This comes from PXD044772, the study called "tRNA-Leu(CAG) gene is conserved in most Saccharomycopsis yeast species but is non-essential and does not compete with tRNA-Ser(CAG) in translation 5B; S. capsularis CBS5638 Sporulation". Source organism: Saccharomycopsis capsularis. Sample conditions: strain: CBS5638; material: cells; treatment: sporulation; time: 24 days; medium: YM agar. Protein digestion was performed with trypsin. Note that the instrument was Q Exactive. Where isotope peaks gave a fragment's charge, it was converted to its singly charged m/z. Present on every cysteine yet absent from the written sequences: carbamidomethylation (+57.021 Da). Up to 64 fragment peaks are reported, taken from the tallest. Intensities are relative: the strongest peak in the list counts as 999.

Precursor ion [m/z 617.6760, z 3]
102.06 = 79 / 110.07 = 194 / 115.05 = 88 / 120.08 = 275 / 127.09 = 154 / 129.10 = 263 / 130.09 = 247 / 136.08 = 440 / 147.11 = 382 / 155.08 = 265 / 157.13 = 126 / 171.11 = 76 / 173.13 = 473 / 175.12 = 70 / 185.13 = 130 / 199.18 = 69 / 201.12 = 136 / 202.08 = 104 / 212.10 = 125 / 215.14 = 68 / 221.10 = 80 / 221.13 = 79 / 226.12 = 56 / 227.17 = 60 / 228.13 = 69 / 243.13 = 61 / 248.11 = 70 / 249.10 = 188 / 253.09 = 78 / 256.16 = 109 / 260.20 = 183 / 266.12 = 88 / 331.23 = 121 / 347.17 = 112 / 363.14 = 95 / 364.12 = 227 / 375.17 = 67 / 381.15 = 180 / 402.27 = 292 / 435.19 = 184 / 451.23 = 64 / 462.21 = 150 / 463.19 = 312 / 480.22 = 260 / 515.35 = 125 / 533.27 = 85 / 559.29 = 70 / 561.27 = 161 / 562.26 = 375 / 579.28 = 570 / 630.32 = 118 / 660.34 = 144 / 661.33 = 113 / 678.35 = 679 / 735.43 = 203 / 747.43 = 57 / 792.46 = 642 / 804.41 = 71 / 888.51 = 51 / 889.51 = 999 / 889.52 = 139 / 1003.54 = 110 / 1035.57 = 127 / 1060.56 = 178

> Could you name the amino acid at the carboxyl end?
K (lysine).

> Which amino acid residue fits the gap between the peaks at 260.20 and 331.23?
Here the gap is 71.03, a match for alanine (A) with its residue mass of 71.04.

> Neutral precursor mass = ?
Computed: 1850.006 Da. Method: (m/z − 1.00728) × 3.

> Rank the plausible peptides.
QHDVVVIGGGPGGYIAAIK
Estimated probability: 0.99

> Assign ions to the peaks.
110.07 immonium H, 115.05 internal GG, 127.09 internal GP-CO, 129.10 y1-H2O, 130.09 y1-NH3, 136.08 immonium Y, 147.11 y1, 155.08 internal GP, 157.13 internal IA-CO, 171.11 internal IG, 185.13 internal IA, 212.10 internal GGP, 228.13 internal IGG, 248.11 b2-H2O, 249.10 b2-NH3, 253.09 internal HD, 256.16 internal IAA, 260.20 y2, 266.12 b2, 331.23 y3, 363.14 b3-H2O, 364.12 b3-NH3, 375.17 internal PGGY, 381.15 b3, 402.27 y4, 451.23 internal HDVV, 462.21 b4-H2O, 463.19 b4-NH3, 480.22 b4, 515.35 y5, 559.29 internal PGGYIA, 561.27 b5-H2O, 562.26 b5-NH3, 579.28 b5, 660.34 b6-H2O, 661.33 b6-NH3, 678.35 b6, 735.43 y7, 792.46 y8, 889.51 y9, 1003.54 y11, 1060.56 y12